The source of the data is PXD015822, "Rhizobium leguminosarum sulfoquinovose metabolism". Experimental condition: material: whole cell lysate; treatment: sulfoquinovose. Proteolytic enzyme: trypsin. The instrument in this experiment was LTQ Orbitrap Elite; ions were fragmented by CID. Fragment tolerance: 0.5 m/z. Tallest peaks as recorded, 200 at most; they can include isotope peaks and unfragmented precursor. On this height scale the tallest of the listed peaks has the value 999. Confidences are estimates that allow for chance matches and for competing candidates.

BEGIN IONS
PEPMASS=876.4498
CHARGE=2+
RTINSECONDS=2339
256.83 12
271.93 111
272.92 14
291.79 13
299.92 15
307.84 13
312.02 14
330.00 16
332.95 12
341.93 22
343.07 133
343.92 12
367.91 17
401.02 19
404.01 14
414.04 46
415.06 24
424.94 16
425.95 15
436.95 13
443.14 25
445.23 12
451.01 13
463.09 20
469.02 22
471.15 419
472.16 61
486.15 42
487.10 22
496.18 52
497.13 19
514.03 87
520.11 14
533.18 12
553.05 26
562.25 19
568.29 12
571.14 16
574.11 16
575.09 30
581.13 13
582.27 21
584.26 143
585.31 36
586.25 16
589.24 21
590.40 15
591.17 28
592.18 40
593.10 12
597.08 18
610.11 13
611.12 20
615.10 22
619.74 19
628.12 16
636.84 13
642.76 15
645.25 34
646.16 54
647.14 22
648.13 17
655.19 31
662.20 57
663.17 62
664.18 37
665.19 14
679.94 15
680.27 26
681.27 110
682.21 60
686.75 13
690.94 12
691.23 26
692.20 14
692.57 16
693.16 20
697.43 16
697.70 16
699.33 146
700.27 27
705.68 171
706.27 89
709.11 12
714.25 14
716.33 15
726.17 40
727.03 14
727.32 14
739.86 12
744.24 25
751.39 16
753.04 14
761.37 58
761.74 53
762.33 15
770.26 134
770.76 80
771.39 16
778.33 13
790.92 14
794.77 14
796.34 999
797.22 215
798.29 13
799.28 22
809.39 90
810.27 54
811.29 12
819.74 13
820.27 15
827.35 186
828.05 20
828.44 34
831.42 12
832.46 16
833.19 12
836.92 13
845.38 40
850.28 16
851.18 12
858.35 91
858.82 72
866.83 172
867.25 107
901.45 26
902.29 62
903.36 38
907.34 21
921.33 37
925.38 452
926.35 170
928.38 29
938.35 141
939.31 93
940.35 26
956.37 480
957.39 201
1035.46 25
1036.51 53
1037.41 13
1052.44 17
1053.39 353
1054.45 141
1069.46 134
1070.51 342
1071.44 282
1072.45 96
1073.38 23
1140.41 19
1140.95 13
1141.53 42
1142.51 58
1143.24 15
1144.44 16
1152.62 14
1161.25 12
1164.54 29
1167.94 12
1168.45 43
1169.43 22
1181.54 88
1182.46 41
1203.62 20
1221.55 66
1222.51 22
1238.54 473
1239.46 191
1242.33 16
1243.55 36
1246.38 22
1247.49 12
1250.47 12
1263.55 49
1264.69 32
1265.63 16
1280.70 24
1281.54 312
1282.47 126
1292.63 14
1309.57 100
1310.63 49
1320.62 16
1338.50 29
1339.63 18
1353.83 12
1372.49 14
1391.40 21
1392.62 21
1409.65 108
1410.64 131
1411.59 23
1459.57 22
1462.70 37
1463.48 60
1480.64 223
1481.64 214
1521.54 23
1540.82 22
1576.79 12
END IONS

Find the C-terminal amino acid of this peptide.
Arginine, R.

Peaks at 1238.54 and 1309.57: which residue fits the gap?
Peak-to-peak difference 71.03; matches alanine (A), residue mass 71.04.

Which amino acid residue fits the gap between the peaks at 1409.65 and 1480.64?
The difference is 70.99, which corresponds to alanine (A), residue mass 71.04.

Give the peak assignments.
y3 = 343.07, y5 = 471.15, y6 = 584.26, y8 = 796.34, y9 = 925.38, y11 = 1181.54, y11++ = 591.17, y12 = 1238.54, y13 = 1309.57, y14 = 1410.64, y14++ = 705.68, y15++ = 770.26, b4 = 443.14, b8 = 827.35, b9 = 956.37, b11 = 1168.45, b12 = 1281.54, b13 = 1338.50, b14 = 1409.65, b15 = 1480.64, y9-H2O = 907.34, y11-NH3 = 1164.54, y12-NH3 = 1221.55, b5-H2O = 496.18, b8-H2O = 809.39, b9-H2O = 938.35, b12-H2O = 1263.55, b15-H2O = 1462.70, a5 = 486.15, a9 = 928.38, b7-H2O or y7-H2O = 681.27, y7 or b7 = 699.33, y10 or b10 = 1053.39, parent-H2O++ = 867.25, y5 13C = 472.16, b5-H2O 13C = 497.13, y6 13C = 585.31, y8 13C = 797.22, y9 13C = 926.35, b9 13C = 957.39, b11 13C = 1169.43, y11 13C = 1182.46, y12-NH3 13C = 1222.51, y12 13C = 1239.46, b12-H2O 13C = 1264.69, b12 13C = 1282.47, b13 13C = 1339.63, y14 13C = 1411.59, b15 13C = 1481.64

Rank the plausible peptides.
1. IVETAGQQEPDIGAAPR, 0.99

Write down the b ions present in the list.
b4, b8, b9, b11, b12, b13, b14 and b15.